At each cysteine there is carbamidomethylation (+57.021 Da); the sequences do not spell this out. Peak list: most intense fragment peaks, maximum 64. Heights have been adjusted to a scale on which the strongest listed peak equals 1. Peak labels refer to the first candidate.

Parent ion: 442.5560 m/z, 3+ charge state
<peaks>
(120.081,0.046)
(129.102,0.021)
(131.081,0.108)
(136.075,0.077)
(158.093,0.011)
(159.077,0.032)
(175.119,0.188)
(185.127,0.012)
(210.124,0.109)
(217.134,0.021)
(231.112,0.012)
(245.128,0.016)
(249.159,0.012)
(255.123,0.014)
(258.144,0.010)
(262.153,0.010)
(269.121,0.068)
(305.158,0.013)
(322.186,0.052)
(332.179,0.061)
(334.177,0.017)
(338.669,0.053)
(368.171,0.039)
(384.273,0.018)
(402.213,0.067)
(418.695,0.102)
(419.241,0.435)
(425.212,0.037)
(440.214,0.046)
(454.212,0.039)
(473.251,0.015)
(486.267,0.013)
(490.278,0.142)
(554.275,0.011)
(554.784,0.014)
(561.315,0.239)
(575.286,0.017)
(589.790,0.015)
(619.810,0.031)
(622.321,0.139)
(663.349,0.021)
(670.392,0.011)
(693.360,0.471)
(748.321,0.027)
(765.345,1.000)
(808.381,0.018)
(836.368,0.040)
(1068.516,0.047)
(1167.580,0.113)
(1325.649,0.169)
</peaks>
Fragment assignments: 175.119 [y1 +R], 322.186 [y2 +F], 419.241 [y3 +P], 210.124 [y3²⁺], 490.278 [y4 +A], 561.315 [y5 +A], 1068.516 [y9], 1167.580 [y10 +V], 619.810 [y11²⁺ +A], 159.077 [b2 +SA], 258.144 [b3 +V], 765.345 [b7], 158.093 [y1-NH3], 305.158 [y2-NH3], 402.213 [y3-NH3], 473.251 [y4-NH3], 575.286 [y10-H2O²⁺], 748.321 [b7-NH3], 131.081 [a2], 1325.649 [prec], 217.134 [int PF-CO], 245.128 [int PF], 120.081 [Imm-F]
Candidates: {"SAVIQIDAAPFR with a calcium ion in place of two protons (+37.947 Da); the site is not settled": "90%"}
Observed mass: 1324.646 Da

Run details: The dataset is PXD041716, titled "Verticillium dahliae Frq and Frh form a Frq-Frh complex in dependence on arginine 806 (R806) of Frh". This one is from Verticillium dahliae JR2. Proteolysis was carried out with trypsin. The mass spectrometer was Q Exactive HF. Fragment m/z values are singly charged equivalents where a charge could be assigned, and as recorded otherwise.